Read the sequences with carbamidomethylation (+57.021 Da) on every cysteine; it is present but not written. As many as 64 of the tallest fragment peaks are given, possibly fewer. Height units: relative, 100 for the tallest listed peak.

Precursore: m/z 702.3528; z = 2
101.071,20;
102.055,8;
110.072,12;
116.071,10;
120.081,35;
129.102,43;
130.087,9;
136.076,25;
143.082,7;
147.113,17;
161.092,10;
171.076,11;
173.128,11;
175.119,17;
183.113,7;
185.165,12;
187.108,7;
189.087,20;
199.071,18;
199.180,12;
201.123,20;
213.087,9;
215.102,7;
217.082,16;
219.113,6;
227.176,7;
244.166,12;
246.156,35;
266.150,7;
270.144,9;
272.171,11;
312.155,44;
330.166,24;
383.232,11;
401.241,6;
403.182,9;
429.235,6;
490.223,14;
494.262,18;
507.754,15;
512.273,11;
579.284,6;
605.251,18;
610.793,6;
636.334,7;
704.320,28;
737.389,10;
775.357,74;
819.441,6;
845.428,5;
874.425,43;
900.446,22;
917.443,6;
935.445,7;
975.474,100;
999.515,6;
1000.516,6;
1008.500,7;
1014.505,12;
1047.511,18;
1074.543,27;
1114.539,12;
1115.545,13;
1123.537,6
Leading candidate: ESLVTVAVDEDAR
Probability correct: 0.99
Matched intensity: 53%
Precursor neutral mass: 1402.691 Da
Order not shown by the fragments: E1-S2, E10-D11
Peaks accounted for:
101.071,20 [none];
102.055,8 [a1];
110.072,12 [none];
116.071,10 [none];
120.081,35 [none];
129.102,43 [none];
130.087,9 [none];
136.076,25 [none];
143.082,7 [none];
147.113,17 [none];
161.092,10 [none];
171.076,11 [none];
173.128,11 [internal-SL-28];
175.119,17 [y1];
183.113,7 [internal-SL-18];
185.165,12 [none];
187.108,7 [internal-VD-28];
189.087,20 [a2];
199.071,18 [b2-18];
199.180,12 [none];
201.123,20 [internal-SL];
213.087,9 [none];
215.102,7 [internal-VD];
217.082,16 [b2];
219.113,6 [none];
227.176,7 [none];
244.166,12 [none];
246.156,35 [y2];
266.150,7 [none];
270.144,9 [none];
272.171,11 [none];
312.155,44 [b3-18];
330.166,24 [b3];
383.232,11 [none];
401.241,6 [a4];
403.182,9 [none];
429.235,6 [b4];
490.223,14 [y4];
494.262,18 [none];
507.754,15 [none];
512.273,11 [b5-18];
579.284,6 [none];
605.251,18 [y5];
610.793,6 [none];
636.334,7 [none];
704.320,28 [y6];
737.389,10 [none];
775.357,74 [y7];
819.441,6 [none];
845.428,5 [none];
874.425,43 [y8];
900.446,22 [none];
917.443,6 [none];
935.445,7 [none];
975.474,100 [y9];
999.515,6 [none];
1000.516,6 [none];
1008.500,7 [none];
1014.505,12 [none];
1047.511,18 [none];
1074.543,27 [y10];
1114.539,12 [none];
1115.545,13 [none];
1123.537,6 [none]

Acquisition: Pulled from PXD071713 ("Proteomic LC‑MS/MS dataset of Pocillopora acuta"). The sample originates from Pocillopora acuta. Recorded for this sample: material: whole larvae (pool of 10); time: planula larva. The peptides come from proteins digested with trypsin. Acquisition details: instrument Q Exactive HF, fragmentation HCD.